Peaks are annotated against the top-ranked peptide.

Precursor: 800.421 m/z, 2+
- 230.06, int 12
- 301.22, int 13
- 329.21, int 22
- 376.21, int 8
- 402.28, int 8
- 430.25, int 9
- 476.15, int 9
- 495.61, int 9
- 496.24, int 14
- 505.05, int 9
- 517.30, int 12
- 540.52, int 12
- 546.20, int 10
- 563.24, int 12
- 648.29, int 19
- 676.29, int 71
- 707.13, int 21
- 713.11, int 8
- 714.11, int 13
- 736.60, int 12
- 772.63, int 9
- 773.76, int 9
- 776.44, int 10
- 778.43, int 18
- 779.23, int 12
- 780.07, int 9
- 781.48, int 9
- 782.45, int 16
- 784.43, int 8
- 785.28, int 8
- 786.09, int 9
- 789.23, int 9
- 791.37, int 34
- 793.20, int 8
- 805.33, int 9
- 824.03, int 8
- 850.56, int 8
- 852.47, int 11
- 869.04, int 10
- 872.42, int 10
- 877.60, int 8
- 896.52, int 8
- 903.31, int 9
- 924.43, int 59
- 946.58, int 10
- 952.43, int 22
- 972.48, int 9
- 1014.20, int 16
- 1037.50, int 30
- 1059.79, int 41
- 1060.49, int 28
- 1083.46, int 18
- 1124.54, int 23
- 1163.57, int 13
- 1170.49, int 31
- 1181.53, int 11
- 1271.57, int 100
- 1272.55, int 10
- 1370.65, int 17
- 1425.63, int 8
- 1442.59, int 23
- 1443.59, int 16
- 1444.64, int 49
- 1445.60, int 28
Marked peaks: 476.15 is y_4, 563.24 is y_5 +S, 676.29 is y_6 +L, 805.33 is y_7 +E, 952.43 is y_8 +F, 1083.46 is y_9 +M, 1170.49 is y_10 +S, 1271.57 is y_11 +T, 329.21 is b_1 +(tmt)-V, 430.25 is b_2 +T, 517.30 is b_3 +S, 648.29 is b_4 +M, 924.43 is b_6 +FE, 1037.50 is b_7 +L, 1124.54 is b_8 +S, 1181.53 is b_9 +G, 1425.63 is b_11 +PF, 546.20 is y_5-NH3, 1163.57 is b_9-H2O, 301.22 is a_1, 402.28 is a_2, 791.37 is precursor-H2O++, 1272.55 is y_11 iso1
Candidate peptides: {"(tmt)-VTSMFELSGPFR": "confident"}
Elemental formula: C70[13C]4H115N16[15N]O20S
Share of listed intensity explained: 50%
Bond coverage: 10 of 11
From protein: Dedicator of cytokinesis protein 6 (DOCK6, Q96HP0)
Protein positions: 1093-1104
Precursor neutral mass: 1598.827 Da
Stretches of unproven order: P10-F11

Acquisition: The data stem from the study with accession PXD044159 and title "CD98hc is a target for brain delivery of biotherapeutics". The origin of the sample is Homo sapiens. Proteins were cut into peptides with trypsin. How were the spectra acquired? On Orbitrap Fusion, using CID. Fragment tolerance: 0.5 m/z.